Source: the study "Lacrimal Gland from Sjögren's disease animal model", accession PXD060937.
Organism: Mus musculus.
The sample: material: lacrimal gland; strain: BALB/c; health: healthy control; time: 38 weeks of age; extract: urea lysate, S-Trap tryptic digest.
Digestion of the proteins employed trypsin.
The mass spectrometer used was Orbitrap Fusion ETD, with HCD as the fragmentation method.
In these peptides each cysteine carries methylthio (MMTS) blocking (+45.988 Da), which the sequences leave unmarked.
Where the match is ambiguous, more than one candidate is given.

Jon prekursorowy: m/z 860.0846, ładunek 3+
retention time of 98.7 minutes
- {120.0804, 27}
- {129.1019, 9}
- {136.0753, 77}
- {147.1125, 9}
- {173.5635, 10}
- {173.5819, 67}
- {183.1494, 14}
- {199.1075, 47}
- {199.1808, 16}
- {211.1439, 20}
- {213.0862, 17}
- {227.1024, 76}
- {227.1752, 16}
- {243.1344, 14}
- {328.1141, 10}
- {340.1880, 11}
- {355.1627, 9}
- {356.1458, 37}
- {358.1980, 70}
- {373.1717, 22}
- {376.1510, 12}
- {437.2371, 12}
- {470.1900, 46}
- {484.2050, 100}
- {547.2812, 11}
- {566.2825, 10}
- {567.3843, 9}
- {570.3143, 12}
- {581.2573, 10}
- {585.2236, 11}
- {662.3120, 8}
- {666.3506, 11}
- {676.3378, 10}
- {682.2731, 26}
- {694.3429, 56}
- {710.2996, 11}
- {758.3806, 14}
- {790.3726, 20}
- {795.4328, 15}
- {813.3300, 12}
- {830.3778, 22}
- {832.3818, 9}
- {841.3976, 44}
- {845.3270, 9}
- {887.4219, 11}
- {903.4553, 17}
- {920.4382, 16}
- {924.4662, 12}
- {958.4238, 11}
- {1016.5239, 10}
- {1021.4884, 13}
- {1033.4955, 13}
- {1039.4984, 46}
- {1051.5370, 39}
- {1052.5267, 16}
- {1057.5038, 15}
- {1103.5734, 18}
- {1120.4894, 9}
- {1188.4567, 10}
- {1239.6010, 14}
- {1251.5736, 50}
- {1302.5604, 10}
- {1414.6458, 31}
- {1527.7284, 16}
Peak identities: y3 +PEL (358.20), y7 (841.40), y9 +PL (1051.54), b2 +LL (227.18), b5 +LDD (570.31), b7 +PQ (795.43), b8 +E (924.47), b9 +D (1039.50), b11 +PD (1251.57), b12 +Y (1414.65), b13 +L (1527.73), y2-H2O (243.13), y3-H2O (340.19), b9-H2O (1021.49), a2 (199.18), int DDP (328.11), int PQE (355.16), int PEE (356.15), int PDY (376.15), int DPQE (470.19), int PEEQ (484.21), int PLPEE (566.28), int PEEQP (581.26), int PQEDPD (682.27), int PLPEEQ (694.34), int PEEQPE (710.30), immonium Y (136.08)
Match: LLLDDPQEDPDYLPLPEEQPEL (very likely, 90%)
Molecular formula: C116H176N24O42
Theoretical neutral mass: 2577.2374 Da
Mass error: -2.1 ppm
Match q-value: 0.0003
Protein: Derlin-3 (Derl3, Q9D8K3)
Protein's organism: Mus musculus
Order taken from the database: L3-D5, P6-Q7, P10-D11, P14-L15, P16-Q19, P20-L22
Likely also present: NDFQLIGIQDGYLSLLQDSGEVR/3 at m/z 860.77, with y6 (662.31), y7 (790.37), y8 (903.46), y10 (1103.57)